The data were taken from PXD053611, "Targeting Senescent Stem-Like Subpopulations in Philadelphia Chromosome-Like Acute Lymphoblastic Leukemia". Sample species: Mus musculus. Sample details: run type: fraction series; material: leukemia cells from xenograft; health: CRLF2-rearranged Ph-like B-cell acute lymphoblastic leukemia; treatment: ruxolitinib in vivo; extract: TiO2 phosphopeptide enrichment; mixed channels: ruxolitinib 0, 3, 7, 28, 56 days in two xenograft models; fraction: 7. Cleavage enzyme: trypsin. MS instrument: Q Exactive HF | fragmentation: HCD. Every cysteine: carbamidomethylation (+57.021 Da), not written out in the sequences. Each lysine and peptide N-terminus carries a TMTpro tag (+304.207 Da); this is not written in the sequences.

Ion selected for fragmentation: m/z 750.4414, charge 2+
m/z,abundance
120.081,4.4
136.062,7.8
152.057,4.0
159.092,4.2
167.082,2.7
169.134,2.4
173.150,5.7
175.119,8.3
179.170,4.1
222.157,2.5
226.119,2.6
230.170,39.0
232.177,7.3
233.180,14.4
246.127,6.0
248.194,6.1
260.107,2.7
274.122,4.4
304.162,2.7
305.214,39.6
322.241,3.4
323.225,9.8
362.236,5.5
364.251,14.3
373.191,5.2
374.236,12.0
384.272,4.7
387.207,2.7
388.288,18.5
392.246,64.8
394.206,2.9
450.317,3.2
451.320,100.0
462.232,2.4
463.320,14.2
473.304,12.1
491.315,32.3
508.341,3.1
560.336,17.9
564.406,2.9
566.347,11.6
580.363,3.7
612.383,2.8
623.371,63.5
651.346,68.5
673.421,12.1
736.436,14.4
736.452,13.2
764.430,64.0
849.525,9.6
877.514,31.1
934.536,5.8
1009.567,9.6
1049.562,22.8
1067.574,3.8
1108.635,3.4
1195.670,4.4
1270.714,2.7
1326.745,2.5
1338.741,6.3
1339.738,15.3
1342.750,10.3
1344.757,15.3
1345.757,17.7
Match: SVCLIGDK
Estimated probability: 99%
Close rivals: -
Modified residues: only the fixed ones
Calculated monoisotopic mass: 1498.8674 Da
Precursor error: +0.5 ppm
Backbone bonds with an ion: 7 of 7
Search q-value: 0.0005
Protein's organism: Mus musculus
Measured neutral mass: 1498.868 Da
Labelled peaks: 246.127: int CL-CO, 260.107: int VC, 274.122: int CL, 305.214: tag ion, 364.251: a1, 373.191: int VCL, 387.207: int CLI, 392.246: b1, 451.320: y1, 463.320: a2, 473.304: b2-H2O, 491.315: b2, 566.347: y2, 623.371: y3, 651.346: b3, 736.436: a4, 736.452: y4, 764.430: b4, 849.525: a5, 877.514: b5, 934.536: b6, 1009.567: y6, 1049.562: b7, 1108.635: y7